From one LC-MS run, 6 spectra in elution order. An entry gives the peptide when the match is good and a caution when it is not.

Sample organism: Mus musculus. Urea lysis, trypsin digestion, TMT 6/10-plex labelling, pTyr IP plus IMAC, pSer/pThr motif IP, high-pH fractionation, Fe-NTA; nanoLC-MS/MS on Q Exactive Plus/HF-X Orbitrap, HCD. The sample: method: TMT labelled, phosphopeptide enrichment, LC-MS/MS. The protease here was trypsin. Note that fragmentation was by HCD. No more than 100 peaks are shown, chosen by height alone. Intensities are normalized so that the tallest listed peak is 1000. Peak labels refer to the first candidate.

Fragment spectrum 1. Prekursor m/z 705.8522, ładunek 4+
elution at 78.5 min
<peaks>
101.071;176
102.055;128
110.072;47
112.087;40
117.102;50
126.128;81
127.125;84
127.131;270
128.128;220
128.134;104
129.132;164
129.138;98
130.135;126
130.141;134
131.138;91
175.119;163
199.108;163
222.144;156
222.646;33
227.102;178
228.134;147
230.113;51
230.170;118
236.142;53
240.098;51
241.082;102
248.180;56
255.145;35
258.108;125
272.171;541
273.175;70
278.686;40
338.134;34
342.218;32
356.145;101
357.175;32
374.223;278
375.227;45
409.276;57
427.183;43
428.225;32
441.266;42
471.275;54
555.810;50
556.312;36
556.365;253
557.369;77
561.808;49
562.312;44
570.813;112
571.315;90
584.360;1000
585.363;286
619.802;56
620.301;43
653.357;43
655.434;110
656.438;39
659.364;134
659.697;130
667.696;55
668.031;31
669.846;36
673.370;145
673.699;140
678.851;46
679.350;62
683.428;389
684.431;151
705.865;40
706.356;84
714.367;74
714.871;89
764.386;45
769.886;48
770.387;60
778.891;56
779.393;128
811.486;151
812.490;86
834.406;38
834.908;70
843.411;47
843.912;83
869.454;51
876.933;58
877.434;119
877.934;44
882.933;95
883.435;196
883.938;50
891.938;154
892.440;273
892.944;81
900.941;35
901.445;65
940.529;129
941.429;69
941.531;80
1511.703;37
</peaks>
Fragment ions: 175.12 = y1+ +R; 272.17 = y2+ +P; 619.80 = y8++; 374.22 = b2+ +(tmt)-GS; 471.28 = b3+ +P; 584.36 = b4+ +I; 683.43 = b5+ +V; 811.49 = b6+ +Q; 940.53 = b7+ +E; 255.15 = y2-NH3+; 428.23 = y4-H3PO4+; 570.81 = y8-H3PO4++; 678.85 = y10-H3PO4++; 714.37 = y11-H3PO4++; 778.89 = y12-H3PO4++; 843.41 = y13-H3PO4++; 891.94 = y14-H3PO4++; 556.37 = a4+; 655.43 = a5+; 338.13 = internal-EPE-H2O; 356.15 = internal-EPE; 357.18 = internal-VQE; 427.18 = internal-PEEA; 101.07 = immonium Q; 102.06 = immonium E; 112.09 = immonium R-NH3; 230.17 = tag ion; 126.13 = reporter; 127.13 = reporter; 127.13 = reporter; 128.13 = reporter; 128.13 = reporter; 129.13 = reporter; 129.14 = reporter; 130.14 = reporter; 130.14 = reporter; 131.14 = reporter; 273.18 = y2+ isotope; 375.23 = b2+ isotope; 557.37 = a4+ isotope; 571.32 = y8-H3PO4++ isotope; 585.36 = b4+ isotope; 620.30 = y8++ isotope; 656.44 = a5+ isotope; 679.35 = y10-H3PO4++ isotope; 684.43 = b5+ isotope; 714.87 = y11-H3PO4++ isotope; 812.49 = b6+ isotope; 843.91 = y13-H3PO4++ isotope; 892.44 = y14-H3PO4++ isotope; 892.94 = y14-H3PO4++ 2nd isotope; 941.53 = b7+ isotope
Best candidate: (tmt)-GSPIVQEPEEASEPK(tmt)EESS(ph)PR
Chance of being right: 85%
Lower-ranked matches: (tmt)-GSPIVQEPEEASEPK(tmt)EES(ph)SPR (confidence 10%)
Localization is not certain.

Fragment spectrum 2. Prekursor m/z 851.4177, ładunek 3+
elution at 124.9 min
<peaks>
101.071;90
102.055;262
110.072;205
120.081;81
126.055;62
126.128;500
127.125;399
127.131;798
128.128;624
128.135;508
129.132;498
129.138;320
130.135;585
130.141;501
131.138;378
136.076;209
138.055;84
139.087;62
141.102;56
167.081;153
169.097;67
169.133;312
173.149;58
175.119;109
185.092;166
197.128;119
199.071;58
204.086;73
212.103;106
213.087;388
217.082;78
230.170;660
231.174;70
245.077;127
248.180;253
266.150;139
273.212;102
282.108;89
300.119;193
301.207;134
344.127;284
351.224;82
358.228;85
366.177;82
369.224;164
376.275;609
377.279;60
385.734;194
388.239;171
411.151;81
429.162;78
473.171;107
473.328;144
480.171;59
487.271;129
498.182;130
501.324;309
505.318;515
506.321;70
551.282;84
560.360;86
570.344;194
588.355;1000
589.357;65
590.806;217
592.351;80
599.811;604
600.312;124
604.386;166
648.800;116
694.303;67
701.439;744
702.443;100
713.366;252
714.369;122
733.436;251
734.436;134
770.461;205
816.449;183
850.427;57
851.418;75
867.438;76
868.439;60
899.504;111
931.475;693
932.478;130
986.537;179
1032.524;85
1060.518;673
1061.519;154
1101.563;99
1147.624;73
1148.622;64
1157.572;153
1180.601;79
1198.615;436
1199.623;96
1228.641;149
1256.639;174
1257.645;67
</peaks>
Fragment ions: 376.28 = y1+ +K(tmt); 505.32 = y2+ +E; 604.39 = y3+ +V; 701.44 = y4+ +P; 351.22 = y4++; 648.80 = y9++; 301.21 = b1+ +(tmt)-A; 388.24 = b2+ +S; 501.32 = b3+ +L; 588.36 = b4+ +S; 816.45 = b6+ +PM; 931.48 = b7+ +D; 1060.52 = b8+ +E; 1157.57 = b9+ +P; 1256.64 = b10+ +V; 770.46 = y5-H3PO4+; 385.73 = y5-H3PO4++; 899.50 = y6-H3PO4+; 986.54 = y7-H3PO4+; 1101.56 = y8-H3PO4+; 551.28 = y8-H3PO4++; 1198.62 = y9-H3PO4+; 599.81 = y9-H3PO4++; 570.34 = b4-H2O+; 273.21 = a1+; 473.33 = a3+; 560.36 = a4+; 1032.52 = a8+; 1228.64 = a10+; 851.42 = prec+++; 167.08 = internal-SP-H2O; 169.13 = internal-PV-CO; 185.09 = internal-SP; 197.13 = internal-PV; 199.07 = internal-SE-H2O; 213.09 = internal-PD; 217.08 = internal-SE; 245.08 = internal-DE; 282.11 = internal-PDS-H2O; 300.12 = internal-PDS; 344.13 = internal-PMD; 429.16 = internal-PDSE; 473.17 = internal-PMDE; 102.06 = immonium E; 230.17 = tag ion; 126.13 = reporter; 127.13 = reporter; 127.13 = reporter; 128.13 = reporter; 128.14 = reporter; 129.13 = reporter; 129.14 = reporter; 130.14 = reporter; 130.14 = reporter; 131.14 = reporter; 231.17 = tag ion isotope; 377.28 = y1+ isotope; 506.32 = y2+ isotope; 589.36 = b4+ isotope; 600.31 = y9-H3PO4++ isotope; 702.44 = y4+ isotope; 932.48 = b7+ isotope; 1061.52 = b8+ isotope; 1199.62 = y9-H3PO4+ isotope; 1257.65 = b10+ isotope
Best candidate: (tmt)-ASLSPMDEPVPDSES(ph)PVEK(tmt)
Chance of being right: 98%

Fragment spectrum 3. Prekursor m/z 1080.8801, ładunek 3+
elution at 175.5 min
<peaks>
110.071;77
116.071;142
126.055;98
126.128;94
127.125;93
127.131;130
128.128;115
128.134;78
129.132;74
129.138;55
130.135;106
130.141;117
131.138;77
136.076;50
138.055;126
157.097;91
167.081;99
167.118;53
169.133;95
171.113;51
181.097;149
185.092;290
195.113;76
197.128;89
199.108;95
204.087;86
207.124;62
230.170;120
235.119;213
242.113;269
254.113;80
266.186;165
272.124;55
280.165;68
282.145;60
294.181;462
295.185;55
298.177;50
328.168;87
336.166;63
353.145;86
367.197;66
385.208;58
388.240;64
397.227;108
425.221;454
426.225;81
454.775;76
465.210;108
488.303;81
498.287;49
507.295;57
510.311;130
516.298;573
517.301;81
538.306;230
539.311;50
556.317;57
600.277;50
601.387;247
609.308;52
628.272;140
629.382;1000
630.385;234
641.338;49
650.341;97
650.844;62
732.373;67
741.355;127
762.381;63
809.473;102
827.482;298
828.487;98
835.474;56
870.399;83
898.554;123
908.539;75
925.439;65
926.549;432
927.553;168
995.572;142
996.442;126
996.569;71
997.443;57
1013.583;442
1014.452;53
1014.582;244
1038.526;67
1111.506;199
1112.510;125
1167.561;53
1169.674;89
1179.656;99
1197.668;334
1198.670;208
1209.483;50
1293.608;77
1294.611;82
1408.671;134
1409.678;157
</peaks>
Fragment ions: 116.07 = y1+ +P; 1209.48 = y10+; 388.24 = b2+ +(tmt)-GT; 516.30 = b3+ +Q; 629.38 = b4+ +L; 827.48 = b6+ +PT; 926.55 = b7+ +V; 1013.58 = b8+ +S; 1197.67 = b10+ +PS; 185.09 = y2-H3PO4+; 242.11 = y3-H3PO4+; 1014.45 = y9-H3PO4+; 1111.51 = y10-H3PO4+; 1408.67 = y13-H3PO4+; 498.29 = b3-H2O+; 809.47 = b6-H2O+; 908.54 = b7-H2O+; 995.57 = b8-H2O+; 1179.66 = b10-H2O+; 488.30 = a3+; 601.39 = a4+; 898.55 = a7+; 1169.67 = a10+; 167.12 = internal-PP-CO; 169.13 = internal-PV-CO; 171.11 = internal-PT-CO; 181.10 = internal-PT-H2O; 195.11 = internal-PP; 197.13 = internal-PV; 199.11 = internal-PT; 207.12 = internal-PH-CO; 235.12 = internal-PH; 254.11 = internal-SPS-H2O; 272.12 = internal-SPS; 280.17 = internal-PTV-H2O; 282.15 = internal-PSP; 294.18 = internal-PPV; 298.18 = internal-PTV; 328.17 = internal-PVM; 336.17 = internal-PHT; 385.21 = internal-PTVS; 425.22 = internal-PPVM; 465.21 = internal-PHTE; 538.31 = internal-PPVMI; 609.31 = internal-PSPPVM; 628.27 = internal-PHTEY; 741.36 = internal-PHTEYI; 110.07 = immonium H; 136.08 = immonium Y; 230.17 = tag ion; 126.13 = reporter; 127.13 = reporter; 127.13 = reporter; 128.13 = reporter; 128.13 = reporter; 129.13 = reporter; 129.14 = reporter; 130.14 = reporter; 130.14 = reporter; 131.14 = reporter; 295.19 = internal-PPV isotope; 426.23 = internal-PPVM isotope; 517.30 = b3+ isotope; 539.31 = internal-PPVMI isotope; 630.39 = b4+ isotope; 828.49 = b6+ isotope; 927.55 = b7+ isotope; 996.57 = b8-H2O+ isotope; 1014.58 = b8+ isotope; 1112.51 = y10-H3PO4+ isotope; 1198.67 = b10+ isotope; 1409.68 = y13-H3PO4+ isotope
Best candidate: (tmt)-GTQLPTVSPSPPVMIPTVPHTEYIEGS(ph)P
Chance of being right: 85%
Lower-ranked matches: (tmt)-GTQLPTVSPSPPVMIPTVPHT(ph)EYIEGSP (confidence 10%)
Localization is not certain.

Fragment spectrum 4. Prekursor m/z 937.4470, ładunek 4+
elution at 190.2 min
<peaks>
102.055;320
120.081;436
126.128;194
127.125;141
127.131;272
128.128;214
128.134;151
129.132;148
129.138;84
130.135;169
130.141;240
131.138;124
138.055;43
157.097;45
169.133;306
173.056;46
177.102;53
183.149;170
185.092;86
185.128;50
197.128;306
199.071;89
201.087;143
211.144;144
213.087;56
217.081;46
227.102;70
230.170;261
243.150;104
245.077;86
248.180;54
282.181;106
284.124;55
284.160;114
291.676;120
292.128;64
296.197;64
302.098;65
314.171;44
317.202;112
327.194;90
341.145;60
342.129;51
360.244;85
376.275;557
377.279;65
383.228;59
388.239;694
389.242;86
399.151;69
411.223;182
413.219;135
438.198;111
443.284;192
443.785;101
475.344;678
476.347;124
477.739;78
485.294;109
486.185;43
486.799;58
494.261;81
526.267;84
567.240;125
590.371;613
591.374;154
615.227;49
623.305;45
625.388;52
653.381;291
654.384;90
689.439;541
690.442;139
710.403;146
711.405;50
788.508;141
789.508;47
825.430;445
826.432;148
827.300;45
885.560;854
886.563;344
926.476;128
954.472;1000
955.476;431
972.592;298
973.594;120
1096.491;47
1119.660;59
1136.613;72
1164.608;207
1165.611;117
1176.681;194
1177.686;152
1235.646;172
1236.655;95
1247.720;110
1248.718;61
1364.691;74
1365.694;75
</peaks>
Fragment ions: 376.28 = y1+ +K(tmt); 475.34 = y2+ +V; 590.37 = y3+ +D; 689.44 = y4+ +V; 788.51 = y5+ +V; 885.56 = y6+ +P; 443.28 = y6++; 972.59 = y7+ +S; 486.80 = y7++; 1119.66 = y8+ +F; 1176.68 = y9+ +G; 1247.72 = y10+ +A; 317.20 = b1+ +(tmt)-S; 388.24 = b2+ +A; 485.29 = b3+ +P; 653.38 = b5+ +PA; 710.40 = b6+ +G; 825.43 = b7+ +D; 954.47 = b8+ +E; 1164.61 = b10+ +PL; 1235.65 = b11+ +A; 1364.69 = b12+ +E; 360.24 = a2+; 625.39 = a5+; 926.48 = a8+; 1136.61 = a10+; 157.10 = internal-SP-CO; 169.13 = internal-PV-CO; 173.06 = internal-GD; 183.15 = internal-PL-CO; 185.09 = internal-SP; 185.13 = internal-LA; 197.13 = internal-PV; 201.09 = internal-AE; 211.14 = internal-PL; 217.08 = internal-DE-CO; 227.10 = internal-EP; 245.08 = internal-DE; 282.18 = internal-PLA; 284.16 = internal-SPV; 292.13 = internal-GFS; 296.20 = internal-PVV; 302.10 = internal-GDE; 314.17 = internal-LAE; 341.15 = internal-PAGD; 342.13 = internal-DEP; 383.23 = internal-SPVV; 399.15 = internal-GDEP; 411.22 = internal-EPLA; 438.20 = internal-PPAGD; 567.24 = internal-PPAGDE; 102.06 = immonium E; 120.08 = immonium F; 230.17 = tag ion; 126.13 = reporter; 127.13 = reporter; 127.13 = reporter; 128.13 = reporter; 128.13 = reporter; 129.13 = reporter; 129.14 = reporter; 130.14 = reporter; 130.14 = reporter; 131.14 = reporter; 377.28 = y1+ isotope; 389.24 = b2+ isotope; 443.79 = y6++ isotope; 476.35 = y2+ isotope; 591.37 = y3+ isotope; 654.38 = b5+ isotope; 690.44 = y4+ isotope; 711.41 = b6+ isotope; 789.51 = y5+ isotope; 826.43 = b7+ isotope; 886.56 = y6+ isotope; 955.48 = b8+ isotope; 973.59 = y7+ isotope; 1165.61 = b10+ isotope; 1177.69 = y9+ isotope; 1236.66 = b11+ isotope; 1248.72 = y10+ isotope; 1365.69 = b12+ isotope
Best candidate: (tmt)-SAPPAGDEPLAETES(ph)ES(ph)EAELAGFSPVVDVK(tmt)
Chance of being right: 50%
Lower-ranked matches: (tmt)-SAPPAGDEPLAET(ph)ES(ph)ESEAELAGFSPVVDVK(tmt) (confidence 25%); (tmt)-SAPPAGDEPLAET(ph)ESES(ph)EAELAGFSPVVDVK(tmt) (confidence 20%)
Localization is not certain.

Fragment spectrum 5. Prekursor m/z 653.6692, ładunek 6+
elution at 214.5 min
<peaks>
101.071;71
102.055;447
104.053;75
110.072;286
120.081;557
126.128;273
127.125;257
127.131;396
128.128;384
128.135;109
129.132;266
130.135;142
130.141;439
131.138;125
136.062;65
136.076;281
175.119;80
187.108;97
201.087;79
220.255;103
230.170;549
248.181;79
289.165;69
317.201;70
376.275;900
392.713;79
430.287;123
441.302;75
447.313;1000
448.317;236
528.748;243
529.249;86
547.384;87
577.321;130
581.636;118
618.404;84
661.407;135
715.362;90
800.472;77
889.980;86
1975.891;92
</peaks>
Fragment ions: 376.28 = y1+ +K(tmt); 447.31 = y2+ +A; 661.41 = y4+ +DV; 317.20 = b1+ +(tmt)-S; 430.29 = b2+ +L; 577.32 = b3+ +M(ox); 201.09 = internal-AE; 102.06 = immonium E; 104.05 = immonium M; 120.08 = immonium F; 230.17 = tag ion; 126.13 = reporter; 127.13 = reporter; 127.13 = reporter; 128.13 = reporter; 128.14 = reporter; 129.13 = reporter; 130.14 = reporter; 130.14 = reporter; 131.14 = reporter; 448.32 = y2+ isotope
Best candidate: (tmt)-SLM(ox)S(ph)S(ph)PEDLTK(tmt)DFEELK(tmt)AEEIDVAK(tmt)
Chance of being right: 70%
Lower-ranked matches: (tmt)-SLM(ox)SS(ph)PEDLT(ph)K(tmt)DFEELK(tmt)AEEIDVAK(tmt) (confidence 15%)
Localization is not certain.

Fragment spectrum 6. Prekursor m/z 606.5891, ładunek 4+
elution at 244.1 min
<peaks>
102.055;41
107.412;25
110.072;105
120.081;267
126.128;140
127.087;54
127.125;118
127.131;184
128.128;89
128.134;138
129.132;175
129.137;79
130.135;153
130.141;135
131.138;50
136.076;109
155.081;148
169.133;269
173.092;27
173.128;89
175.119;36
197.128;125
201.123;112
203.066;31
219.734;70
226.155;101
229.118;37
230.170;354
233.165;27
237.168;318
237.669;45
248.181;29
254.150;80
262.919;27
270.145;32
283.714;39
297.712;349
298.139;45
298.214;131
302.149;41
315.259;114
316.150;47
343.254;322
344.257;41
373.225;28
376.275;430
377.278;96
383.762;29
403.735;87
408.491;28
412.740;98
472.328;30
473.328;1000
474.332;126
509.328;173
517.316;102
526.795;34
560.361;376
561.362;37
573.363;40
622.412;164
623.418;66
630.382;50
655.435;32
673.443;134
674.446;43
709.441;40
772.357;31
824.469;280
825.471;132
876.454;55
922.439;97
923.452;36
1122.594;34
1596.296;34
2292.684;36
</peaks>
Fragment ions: 376.28 = y1+ +K(tmt); 473.33 = y2+ +P; 237.17 = y2++; 560.36 = y3+ +S; 673.44 = y4+ +L; 343.25 = b1+ +(tmt)-L; 922.44 = b6+; 655.44 = y4-H2O+; 509.33 = b3-H3PO4+; 622.41 = b4-H3PO4+; 709.44 = b5-H3PO4+; 824.47 = b6-H3PO4+; 315.26 = a1+; 127.09 = internal-GP-CO; 155.08 = internal-GP; 169.13 = internal-PV-CO; 173.13 = internal-IS-CO; 197.13 = internal-PV; 201.12 = internal-IS; 203.07 = internal-SD; 229.12 = internal-DL; 254.15 = internal-GPV; 298.14 = internal-ISD-H2O; 302.15 = internal-FGP; 316.15 = internal-ISD; 120.08 = immonium F; 230.17 = tag ion; 126.13 = reporter; 127.13 = reporter; 127.13 = reporter; 128.13 = reporter; 128.13 = reporter; 129.13 = reporter; 129.14 = reporter; 130.14 = reporter; 130.14 = reporter; 131.14 = reporter; 237.67 = y2++ isotope; 344.26 = b1+ isotope; 377.28 = y1+ isotope; 474.33 = y2+ isotope; 561.36 = y3+ isotope; 623.42 = b4-H3PO4+ isotope; 674.45 = y4+ isotope; 825.47 = b6-H3PO4+ isotope
Best candidate: (tmt)-LPS(ph)ISDLDSIFGPVLSPK(tmt)
Chance of being right: 95%
Lower-ranked matches: (tmt)-LPSIS(ph)DLDSIFGPVLSPK(tmt) (confidence 5%)
Localization is not certain.